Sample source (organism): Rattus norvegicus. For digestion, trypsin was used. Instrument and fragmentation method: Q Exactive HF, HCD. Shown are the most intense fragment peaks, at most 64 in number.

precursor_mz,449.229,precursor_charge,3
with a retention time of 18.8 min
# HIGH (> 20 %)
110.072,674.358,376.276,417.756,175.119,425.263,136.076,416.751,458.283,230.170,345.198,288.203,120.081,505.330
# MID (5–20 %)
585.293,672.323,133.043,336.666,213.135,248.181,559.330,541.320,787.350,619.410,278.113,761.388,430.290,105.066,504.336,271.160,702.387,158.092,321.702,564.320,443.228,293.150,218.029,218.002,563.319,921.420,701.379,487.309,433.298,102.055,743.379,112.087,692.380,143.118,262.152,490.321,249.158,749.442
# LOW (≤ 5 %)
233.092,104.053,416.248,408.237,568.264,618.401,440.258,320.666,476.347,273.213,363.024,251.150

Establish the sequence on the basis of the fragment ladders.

The neutral mass calculated from the precursor m/z 449.229 and charge 3+ is 1344.665 Da.

y ions, from the C-terminus, starting at water plus a proton (19.018):
y1 175.119: +156.101 = R
y2 288.203: +113.084 = L/I
y3 425.263: +137.060 = H
y4 585.293: +160.030 = C(+57.02)
y5 672.323: +87.030 = S
y6 787.350: +115.027 = D
Last y ion to whole peptide (MH+): 558.32 = an unresolved gap

b ladder (N-terminus first), start = proton (1.007):
b1 345.198: +344.191 = possibly D, after taking off the terminal +229.16
b2 458.283: +113.085 = L/I
b3 559.330: +101.047 = T
b4 674.358: +115.028 = D
b5 761.388: +87.030 = S
b6 921.420: +160.032 = C(+57.02)
Subtracting water and the last b ion from MH+: 406.24 = an unresolved gap

These steps get as far as {344.191}LTDSC(cam)HLR, leaving the gaps open. L stands for leucine or isoleucine, which have the same mass.

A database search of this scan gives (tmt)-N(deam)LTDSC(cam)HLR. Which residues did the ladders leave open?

344.191 = (tmt)-N(deam) (calculated 344.190)
The whole peptide comes to 1344.666 Da, against 1344.665 measured.

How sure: 99%
Fragment ions: y1 (175.119), y2 (288.203), y3 (425.263), y3++ (213.135), y4 (585.293), y4++ (293.150), y5 (672.323), y5++ (336.666), y6 (787.350), b1 (345.198), b2 (458.283), b3 (559.330), b4 (674.358), b5 (761.388), b6 (921.420), y1-NH3 (158.092), y3-NH3 (408.237), y4-NH3 (568.264), b3-H2O (541.320), b5-H2O (743.379), a2 (430.290), precursor-H2O+++ (443.228), int(HL) (251.150), imm H (110.072), imm R-NH3 (112.087), imm C(cam) (133.043), intact tag (230.170)